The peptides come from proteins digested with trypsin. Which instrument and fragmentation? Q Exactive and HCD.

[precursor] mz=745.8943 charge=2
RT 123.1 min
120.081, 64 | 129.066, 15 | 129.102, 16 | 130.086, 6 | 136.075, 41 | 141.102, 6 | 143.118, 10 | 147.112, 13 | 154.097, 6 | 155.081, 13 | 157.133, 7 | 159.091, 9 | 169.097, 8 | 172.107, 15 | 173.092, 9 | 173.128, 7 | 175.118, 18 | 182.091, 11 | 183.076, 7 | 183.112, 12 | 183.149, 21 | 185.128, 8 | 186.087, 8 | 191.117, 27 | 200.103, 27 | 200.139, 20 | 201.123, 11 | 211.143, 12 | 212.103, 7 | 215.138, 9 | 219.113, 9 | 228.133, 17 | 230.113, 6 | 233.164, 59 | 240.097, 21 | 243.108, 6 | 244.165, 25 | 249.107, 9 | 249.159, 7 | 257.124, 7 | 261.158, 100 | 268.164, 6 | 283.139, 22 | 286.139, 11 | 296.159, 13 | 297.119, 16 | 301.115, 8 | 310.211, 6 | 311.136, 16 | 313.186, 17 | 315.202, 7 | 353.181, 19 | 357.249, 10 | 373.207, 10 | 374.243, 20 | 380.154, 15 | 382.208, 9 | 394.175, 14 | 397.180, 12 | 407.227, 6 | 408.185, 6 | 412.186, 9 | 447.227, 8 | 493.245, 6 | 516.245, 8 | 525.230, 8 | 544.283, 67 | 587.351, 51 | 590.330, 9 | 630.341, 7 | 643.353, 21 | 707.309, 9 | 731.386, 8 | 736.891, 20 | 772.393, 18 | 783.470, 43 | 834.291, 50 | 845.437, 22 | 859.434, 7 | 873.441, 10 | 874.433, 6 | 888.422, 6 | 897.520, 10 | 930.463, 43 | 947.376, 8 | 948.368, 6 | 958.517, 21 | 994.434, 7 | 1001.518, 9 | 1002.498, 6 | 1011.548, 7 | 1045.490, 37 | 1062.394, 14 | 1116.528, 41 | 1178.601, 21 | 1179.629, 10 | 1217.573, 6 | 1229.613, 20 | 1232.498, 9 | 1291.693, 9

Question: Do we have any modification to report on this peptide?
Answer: No, nothing to report.

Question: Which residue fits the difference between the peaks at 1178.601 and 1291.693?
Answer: They sit 113.092 apart, and that matches leucine or isoleucine (L/I) (residue mass 113.084).

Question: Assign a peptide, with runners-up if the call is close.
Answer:
1. QAIGYLNTTGDLPK (0.99)

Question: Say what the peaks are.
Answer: 147.112 (y1); 244.165 (y2); 357.249 (y3); 630.341 (y6); 731.386 (y7); 845.437 (y8); 958.517 (y9); 1178.601 (y11); 1291.693 (y12); 200.103 (b2); 313.186 (b3); 129.102 (y1-H2O); 130.086 (y1-NH3); 182.091 (b2-H2O); 183.076 (b2-NH3); 296.159 (b3-NH3); 353.181 (b4-NH3); 516.245 (b5-NH3); 1116.528 (b11-H2O); 1229.613 (b12-H2O); 172.107 (a2); 736.891 (parent-H2O 2+); 286.139 (int(GDL)); 136.075 (Imm-Y)